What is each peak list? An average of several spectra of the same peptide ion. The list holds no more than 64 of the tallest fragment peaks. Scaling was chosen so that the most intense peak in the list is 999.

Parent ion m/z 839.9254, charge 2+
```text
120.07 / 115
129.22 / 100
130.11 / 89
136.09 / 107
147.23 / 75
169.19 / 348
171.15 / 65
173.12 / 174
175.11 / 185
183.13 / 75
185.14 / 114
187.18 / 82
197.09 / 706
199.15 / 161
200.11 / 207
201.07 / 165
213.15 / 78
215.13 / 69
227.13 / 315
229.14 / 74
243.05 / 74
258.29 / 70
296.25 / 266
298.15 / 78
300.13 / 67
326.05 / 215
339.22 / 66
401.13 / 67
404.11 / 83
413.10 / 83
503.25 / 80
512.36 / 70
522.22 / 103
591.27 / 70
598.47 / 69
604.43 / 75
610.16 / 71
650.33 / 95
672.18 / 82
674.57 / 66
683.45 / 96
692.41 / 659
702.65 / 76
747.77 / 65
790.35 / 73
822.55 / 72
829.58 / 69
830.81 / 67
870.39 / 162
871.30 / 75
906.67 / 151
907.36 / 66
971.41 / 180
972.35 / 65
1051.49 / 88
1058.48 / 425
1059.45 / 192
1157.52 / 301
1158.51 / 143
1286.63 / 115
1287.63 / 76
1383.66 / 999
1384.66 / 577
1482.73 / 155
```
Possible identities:
  VPVPEVSTGYFVGGDR | 0.99
PTMs: none; Elemental formula: C76H115N19O24; Theoretical neutral mass: 1677.8362 Da; Matched intensity: 63%; Residues the ladder does not order: G9-Y10, G13-D15
Matched peaks: 120.07 is F immonium | 136.09 is Y immonium | 169.19 is a2 | 175.11 is y1 | 197.09 is b2 | 296.25 is b3 | 404.11 is y4 | 503.25 is y5 | 522.22 is b5 | 650.33 is y6 | 683.45 is y13-H2O++ | 692.41 is y13++ | 790.35 is y15++ | 870.39 is y8 | 871.30 is y8 iso1 | 971.41 is y9 | 972.35 is y9 iso1 | 1058.48 is y10 | 1059.45 is y10 iso1 | 1157.52 is y11 | 1158.51 is y11 iso1 | 1286.63 is y12 | 1287.63 is y12 iso1 | 1383.66 is y13 | 1384.66 is y13 iso1 | 1482.73 is y14

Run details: The analysed material came from Zea mays. Dissociation method: HCD. Fragment masses are of low resolution, good to about 0.5 m/z.